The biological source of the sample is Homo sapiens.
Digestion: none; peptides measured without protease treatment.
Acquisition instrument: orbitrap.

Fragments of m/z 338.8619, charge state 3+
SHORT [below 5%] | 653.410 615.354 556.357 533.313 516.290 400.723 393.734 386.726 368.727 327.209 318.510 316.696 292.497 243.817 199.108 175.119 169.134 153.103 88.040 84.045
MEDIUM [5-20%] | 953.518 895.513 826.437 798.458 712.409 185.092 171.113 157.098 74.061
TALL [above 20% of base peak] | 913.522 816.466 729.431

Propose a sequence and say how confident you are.
TPSPVTRTR
Estimated confidence: high, 99%
Could also be: none

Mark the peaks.
175.119 [y1] | 533.313 [y4] | 316.696 [y5++] | 729.431 [y6] | 243.817 [y6+++] | 816.466 [y7] | 913.522 [y8] | 199.108 [b2] | 516.290 [y4-NH3] | 615.354 [y5-NH3] | 712.409 [y6-NH3] | 798.458 [y7-H2O] | 895.513 [y8-H2O] | 74.061 [a1] | 171.113 [a2] | 157.098 [PS-CO internal] | 185.092 [PS internal]